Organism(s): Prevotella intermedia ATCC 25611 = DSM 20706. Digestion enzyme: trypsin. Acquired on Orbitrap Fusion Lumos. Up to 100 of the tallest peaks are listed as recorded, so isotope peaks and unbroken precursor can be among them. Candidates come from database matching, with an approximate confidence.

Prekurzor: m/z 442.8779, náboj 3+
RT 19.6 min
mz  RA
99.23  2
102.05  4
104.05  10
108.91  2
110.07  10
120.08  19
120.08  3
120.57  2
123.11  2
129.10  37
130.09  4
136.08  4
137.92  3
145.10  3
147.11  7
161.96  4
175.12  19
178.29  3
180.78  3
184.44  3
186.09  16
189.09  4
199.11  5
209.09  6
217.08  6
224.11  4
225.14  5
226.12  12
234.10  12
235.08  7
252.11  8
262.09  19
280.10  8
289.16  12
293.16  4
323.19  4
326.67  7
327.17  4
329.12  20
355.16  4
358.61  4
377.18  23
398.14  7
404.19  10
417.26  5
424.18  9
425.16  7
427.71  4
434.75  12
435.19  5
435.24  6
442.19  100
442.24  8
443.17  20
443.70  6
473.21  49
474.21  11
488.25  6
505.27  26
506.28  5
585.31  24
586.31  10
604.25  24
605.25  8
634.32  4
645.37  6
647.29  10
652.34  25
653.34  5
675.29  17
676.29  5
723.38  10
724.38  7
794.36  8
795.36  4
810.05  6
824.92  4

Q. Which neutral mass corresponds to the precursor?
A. 1325.612 Da, from (m/z − 1.00728) × 3.

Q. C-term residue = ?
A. R (arginine).

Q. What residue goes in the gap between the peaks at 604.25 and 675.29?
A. The residue mass of alanine (A) is 71.04, which matches the gap of 71.04.

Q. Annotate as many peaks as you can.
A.
175.12  y1 +R
377.18  y3 +SD
505.27  y4 +K
652.34  y5 +F
326.67  y5 2+
723.38  y6 +A
427.71  y7 2+ +M
473.21  b4
604.25  b5 +M
675.29  b6 +A
647.29  a6
104.05  immonium M
120.08  immonium F
474.21  b4 isotope
506.28  y4 isotope
605.25  b5 isotope
653.34  y5 isotope
676.29  b6 isotope
724.38  y6 isotope

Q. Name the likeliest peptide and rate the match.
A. RSNDMAFKSDR
Reliability: confident
Alternatives: nothing close

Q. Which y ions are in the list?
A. y1, y3, y4, y5, y6 and y7.

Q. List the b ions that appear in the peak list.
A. b4, b5 and b6.

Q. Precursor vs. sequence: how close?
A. Error -2.1 ppm vs. calculated m/z 442.8788.

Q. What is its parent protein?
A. TonB-dependent receptor (CTM58_08615, A0A2M8TW07), residues 290 to 300; the same sequence is also encoded elsewhere (other genes: 12).